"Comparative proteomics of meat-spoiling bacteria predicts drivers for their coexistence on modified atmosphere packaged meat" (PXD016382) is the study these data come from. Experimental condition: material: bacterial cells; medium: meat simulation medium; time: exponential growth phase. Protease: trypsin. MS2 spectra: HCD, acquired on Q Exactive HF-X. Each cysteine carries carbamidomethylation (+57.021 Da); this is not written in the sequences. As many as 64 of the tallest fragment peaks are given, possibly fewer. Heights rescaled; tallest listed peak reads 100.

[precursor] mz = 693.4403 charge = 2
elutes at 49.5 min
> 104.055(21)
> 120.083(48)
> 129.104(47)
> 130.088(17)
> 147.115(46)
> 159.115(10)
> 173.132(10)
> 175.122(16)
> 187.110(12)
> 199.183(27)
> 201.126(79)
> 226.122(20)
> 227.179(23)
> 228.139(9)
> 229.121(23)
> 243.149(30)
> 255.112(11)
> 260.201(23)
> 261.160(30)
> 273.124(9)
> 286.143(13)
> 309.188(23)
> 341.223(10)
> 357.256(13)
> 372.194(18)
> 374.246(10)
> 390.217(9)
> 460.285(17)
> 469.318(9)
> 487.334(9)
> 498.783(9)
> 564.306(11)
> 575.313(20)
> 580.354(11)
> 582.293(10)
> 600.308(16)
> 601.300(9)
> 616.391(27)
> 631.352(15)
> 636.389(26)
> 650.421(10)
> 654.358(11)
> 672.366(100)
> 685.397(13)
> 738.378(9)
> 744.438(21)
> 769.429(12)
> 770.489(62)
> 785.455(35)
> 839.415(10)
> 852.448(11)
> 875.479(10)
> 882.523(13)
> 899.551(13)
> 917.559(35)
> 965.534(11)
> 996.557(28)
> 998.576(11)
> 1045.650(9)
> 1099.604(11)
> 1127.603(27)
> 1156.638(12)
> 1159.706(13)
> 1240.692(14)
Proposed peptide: ILNKFPSVLINK (99%)
Modified residues: none
Monoisotopic mass: 1384.8442 Da
Share of listed intensity explained: 38%
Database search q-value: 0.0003
Neutral mass: 1384.866 Da
Ions assigned:
> 104.055(21) unassigned
> 120.083(48) imm F
> 129.104(47) y_1-H2O
> 130.088(17) y_1-NH3
> 147.115(46) y_1
> 159.115(10) unassigned
> 173.132(10) unassigned
> 175.122(16) unassigned
> 187.110(12) unassigned
> 199.183(27) a_2
> 201.126(79) unassigned
> 226.122(20) unassigned
> 227.179(23) b_2
> 228.139(9) unassigned
> 229.121(23) unassigned
> 243.149(30) y_2-H2O
> 255.112(11) unassigned
> 260.201(23) unassigned
> 261.160(30) y_2
> 273.124(9) unassigned
> 286.143(13) unassigned
> 309.188(23) unassigned
> 341.223(10) b_3
> 357.256(13) unassigned
> 372.194(18) unassigned
> 374.246(10) y_3
> 390.217(9) internal-NKF
> 460.285(17) unassigned
> 469.318(9) b_4
> 487.334(9) y_4
> 498.783(9) unassigned
> 564.306(11) unassigned
> 575.313(20) unassigned
> 580.354(11) y_10^2
> 582.293(10) unassigned
> 600.308(16) unassigned
> 601.300(9) unassigned
> 616.391(27) b_5
> 631.352(15) unassigned
> 636.389(26) unassigned
> 650.421(10) unassigned
> 654.358(11) unassigned
> 672.366(100) unassigned
> 685.397(13) unassigned
> 738.378(9) unassigned
> 744.438(21) unassigned
> 769.429(12) unassigned
> 770.489(62) y_7
> 785.455(35) unassigned
> 839.415(10) unassigned
> 852.448(11) unassigned
> 875.479(10) unassigned
> 882.523(13) b_8-NH3
> 899.551(13) b_8
> 917.559(35) y_8
> 965.534(11) unassigned
> 996.557(28) unassigned
> 998.576(11) unassigned
> 1045.650(9) y_9
> 1099.604(11) unassigned
> 1127.603(27) unassigned
> 1156.638(12) unassigned
> 1159.706(13) y_10
> 1240.692(14) unassigned
Probably co-isolated: DRVIVEGINMIK, 2+, precursor 693.90. Ions: y_2 260.201, b_7 769.429, b_9 996.557, b_10 1127.603, b_11 1240.692